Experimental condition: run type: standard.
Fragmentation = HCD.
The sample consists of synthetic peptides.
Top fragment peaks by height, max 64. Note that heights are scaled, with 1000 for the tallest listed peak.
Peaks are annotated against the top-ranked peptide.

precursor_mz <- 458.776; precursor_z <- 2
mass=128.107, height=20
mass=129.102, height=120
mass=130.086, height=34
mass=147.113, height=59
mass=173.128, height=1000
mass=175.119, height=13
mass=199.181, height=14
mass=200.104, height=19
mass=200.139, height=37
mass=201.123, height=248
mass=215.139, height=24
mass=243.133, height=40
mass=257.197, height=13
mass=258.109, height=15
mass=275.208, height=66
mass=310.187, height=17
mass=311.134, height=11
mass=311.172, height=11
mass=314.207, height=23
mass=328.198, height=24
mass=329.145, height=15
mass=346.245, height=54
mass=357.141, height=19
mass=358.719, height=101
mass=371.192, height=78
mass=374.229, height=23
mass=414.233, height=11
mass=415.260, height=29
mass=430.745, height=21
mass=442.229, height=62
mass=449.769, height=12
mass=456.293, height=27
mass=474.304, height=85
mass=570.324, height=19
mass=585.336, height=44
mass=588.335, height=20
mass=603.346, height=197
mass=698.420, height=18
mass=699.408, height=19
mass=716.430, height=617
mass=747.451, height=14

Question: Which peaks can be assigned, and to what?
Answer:
y1 +K	147.113
y2 +K	275.208
y3 +A	346.245
y4 +Q	474.304
y5 +E	603.346
y6 +L	716.430
y6++	358.719
y7++ +I	415.260
b2 +SI	201.123
b3 +L	314.207
y1-H2O	129.102
y1-NH3	130.086
y2-H2O	257.197
y4-H2O	456.293
y5-H2O	585.336
y6-H2O	698.420
y6-NH3	699.408
a2	173.128
precursor-H2O++	449.769
int QA	200.104
int AK	200.139
int LE-CO	215.139
int LE	243.133
int EQ	258.109
int EQA-H2O	311.134
int QAK	328.198
int EQA	329.145
int LEQ	371.192
int LEQA	442.229

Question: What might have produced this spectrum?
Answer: SILEQAKK
Conf.: 99%
Lower-ranked matches: none close

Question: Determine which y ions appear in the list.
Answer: y1, y2, y3, y4, y5, y6 and y7.

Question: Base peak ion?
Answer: mz=173.128; ion=a2; description=the first 2 residues (SI), charge 1+, minus CO